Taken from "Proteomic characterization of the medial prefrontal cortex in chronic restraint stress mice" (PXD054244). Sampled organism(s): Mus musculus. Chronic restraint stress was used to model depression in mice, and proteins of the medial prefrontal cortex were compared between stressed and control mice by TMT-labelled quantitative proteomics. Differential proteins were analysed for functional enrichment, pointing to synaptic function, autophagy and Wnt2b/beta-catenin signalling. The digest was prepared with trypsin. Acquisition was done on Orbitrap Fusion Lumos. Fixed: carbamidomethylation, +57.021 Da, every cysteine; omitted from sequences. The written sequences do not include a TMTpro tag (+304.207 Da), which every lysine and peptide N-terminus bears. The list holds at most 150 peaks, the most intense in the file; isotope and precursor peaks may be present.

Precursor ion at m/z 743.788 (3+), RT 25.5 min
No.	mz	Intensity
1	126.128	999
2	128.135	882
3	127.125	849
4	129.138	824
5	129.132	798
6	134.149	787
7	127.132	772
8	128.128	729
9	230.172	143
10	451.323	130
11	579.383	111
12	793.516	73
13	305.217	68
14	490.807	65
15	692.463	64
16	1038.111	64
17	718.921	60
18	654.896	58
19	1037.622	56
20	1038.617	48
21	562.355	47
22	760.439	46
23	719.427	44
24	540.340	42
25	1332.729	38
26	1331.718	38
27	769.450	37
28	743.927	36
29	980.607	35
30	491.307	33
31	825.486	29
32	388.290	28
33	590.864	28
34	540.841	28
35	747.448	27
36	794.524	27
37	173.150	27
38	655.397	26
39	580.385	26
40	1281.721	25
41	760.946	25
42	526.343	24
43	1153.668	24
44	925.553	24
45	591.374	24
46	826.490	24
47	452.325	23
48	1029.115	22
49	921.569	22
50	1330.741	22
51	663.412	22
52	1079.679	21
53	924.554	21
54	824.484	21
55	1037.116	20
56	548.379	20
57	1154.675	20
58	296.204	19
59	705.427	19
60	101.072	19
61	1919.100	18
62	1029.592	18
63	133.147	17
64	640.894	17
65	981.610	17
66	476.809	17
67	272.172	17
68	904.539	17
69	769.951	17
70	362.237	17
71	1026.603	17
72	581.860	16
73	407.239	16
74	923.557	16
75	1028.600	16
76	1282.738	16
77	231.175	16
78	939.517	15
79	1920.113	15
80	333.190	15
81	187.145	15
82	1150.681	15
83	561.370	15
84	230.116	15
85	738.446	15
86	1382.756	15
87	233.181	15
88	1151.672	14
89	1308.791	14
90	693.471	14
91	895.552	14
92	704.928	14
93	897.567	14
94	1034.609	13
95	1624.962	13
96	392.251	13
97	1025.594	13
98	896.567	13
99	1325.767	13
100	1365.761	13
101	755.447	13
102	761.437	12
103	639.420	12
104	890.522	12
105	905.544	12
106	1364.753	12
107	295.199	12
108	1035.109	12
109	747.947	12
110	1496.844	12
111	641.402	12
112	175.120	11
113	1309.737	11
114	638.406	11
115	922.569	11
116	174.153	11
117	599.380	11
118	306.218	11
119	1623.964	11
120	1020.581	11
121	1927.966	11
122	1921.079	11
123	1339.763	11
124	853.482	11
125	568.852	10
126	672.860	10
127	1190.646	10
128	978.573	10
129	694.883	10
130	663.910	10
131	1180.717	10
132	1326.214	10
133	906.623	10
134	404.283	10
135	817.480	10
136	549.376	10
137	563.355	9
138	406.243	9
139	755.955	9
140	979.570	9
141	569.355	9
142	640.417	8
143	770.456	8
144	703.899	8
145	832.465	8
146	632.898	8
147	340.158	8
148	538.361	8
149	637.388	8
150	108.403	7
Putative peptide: GKGEVTQQTIQK (almost certain, 99%)
Mods: only the fixed ones | Molecular formula: C79[13C]21H172N20[15N]6O29 | Matched intensity: 82% | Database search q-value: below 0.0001 | Source protein: Calcium-responsive transactivator (Ss18l1, Q8BW22) | Residues: 12-23 | Species: Mus musculus | Order taken from the database: K2-E4
Marked peaks:
101.072,imm(Q)
126.128,reporter ion
127.125,reporter ion
127.132,reporter ion
128.128,reporter ion
128.135,reporter ion
129.132,reporter ion
129.138,reporter ion
133.147,reporter ion
134.149,reporter ion
305.217,intact tag
306.218,intact tag 13C
362.237,b1
451.323,y1
452.325,y1 13C
490.807,b4^2
491.307,b4^2 13C
540.340,b5^2
540.841,b5^2 13C
561.370,y2-18
562.355,y2-17
563.355,y2-17 13C
579.383,y2
580.385,y2 13C
581.860,b6-18^2
590.864,b6^2
654.896,b7^2
655.397,b7^2 13C
692.463,y3
693.471,y3 13C
718.921,b8^2
719.427,b8^2 13C
760.439,b9-18^2
760.946,b9-18^2 13C
769.450,b9^2
769.951,b9^2 13C
770.456,b9^2 13C2
793.516,y4
794.524,y4 13C
817.480,b10-17^2
904.539,y5-17
905.544,y5-17 13C
921.569,y5
922.569,y5 13C
925.553,y11-18^2
980.607,b4
981.610,b4 13C
1079.679,b5
1150.681,y7
1180.717,b6
1308.791,b7